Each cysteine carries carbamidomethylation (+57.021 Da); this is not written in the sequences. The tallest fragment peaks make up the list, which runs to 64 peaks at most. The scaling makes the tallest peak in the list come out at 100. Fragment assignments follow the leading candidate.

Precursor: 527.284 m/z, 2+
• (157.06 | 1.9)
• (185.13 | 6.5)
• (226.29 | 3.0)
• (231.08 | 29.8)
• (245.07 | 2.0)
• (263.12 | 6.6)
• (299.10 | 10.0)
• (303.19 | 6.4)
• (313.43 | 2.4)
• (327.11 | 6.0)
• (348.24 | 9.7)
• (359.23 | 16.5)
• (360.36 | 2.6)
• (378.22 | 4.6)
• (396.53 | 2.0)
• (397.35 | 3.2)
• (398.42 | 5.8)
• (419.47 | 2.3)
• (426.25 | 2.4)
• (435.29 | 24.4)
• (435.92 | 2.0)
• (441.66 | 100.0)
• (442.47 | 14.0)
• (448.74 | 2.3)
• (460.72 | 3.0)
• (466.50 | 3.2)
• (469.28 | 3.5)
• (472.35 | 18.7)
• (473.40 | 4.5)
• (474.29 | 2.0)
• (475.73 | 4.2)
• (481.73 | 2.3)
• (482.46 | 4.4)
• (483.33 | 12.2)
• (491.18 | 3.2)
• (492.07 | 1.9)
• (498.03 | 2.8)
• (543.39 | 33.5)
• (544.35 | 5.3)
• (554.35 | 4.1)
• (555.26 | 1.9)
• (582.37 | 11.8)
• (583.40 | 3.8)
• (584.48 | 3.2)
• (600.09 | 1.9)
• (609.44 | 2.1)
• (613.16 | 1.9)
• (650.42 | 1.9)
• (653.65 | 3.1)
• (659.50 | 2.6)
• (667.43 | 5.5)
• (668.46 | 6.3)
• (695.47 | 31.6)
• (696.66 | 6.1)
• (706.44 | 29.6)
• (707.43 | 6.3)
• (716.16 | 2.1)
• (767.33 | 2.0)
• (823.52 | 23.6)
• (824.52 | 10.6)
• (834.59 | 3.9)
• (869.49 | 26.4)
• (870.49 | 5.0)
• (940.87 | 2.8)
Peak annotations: 185.13 -> b2+, 231.08 -> y2+, 348.24 -> b3+, 359.23 -> y3+, 360.36 -> y3+ 13C, 435.29 -> y7++, 472.35 -> y4+, 473.40 -> y4+ 13C, 483.33 -> a4+, 543.39 -> y5+, 544.35 -> y5+ 13C, 554.35 -> a5+, 582.37 -> b5+, 583.40 -> b5+ 13C, 667.43 -> a6+, 695.47 -> b6+, 696.66 -> b6+ 13C, 706.44 -> y6+, 707.43 -> y6+ 13C, 823.52 -> b7+, 824.52 -> b7+ 13C, 869.49 -> y7+, 870.49 -> y7+ 13C
Potential peptides:
1. LAYYALKPD: 99%
Mods: none
Calculated monoisotopic mass: 1052.5542 Da
Intensity explained: 57%
Bonds covered: 6 of 8
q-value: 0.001
Protein's organism: Schizosaccharomyces pombe
Order taken from the database: L1-A2, P8-D9

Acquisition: Species: Schizosaccharomyces pombe OY26. The sample: strain: oy26; material: whole cell lysate; extract: in-gel digest with GluC. Protease: Glu-C. Data were collected with CID fragmentation on LTQ Orbitrap Elite. MS2 resolution: low (0.5 m/z tolerance).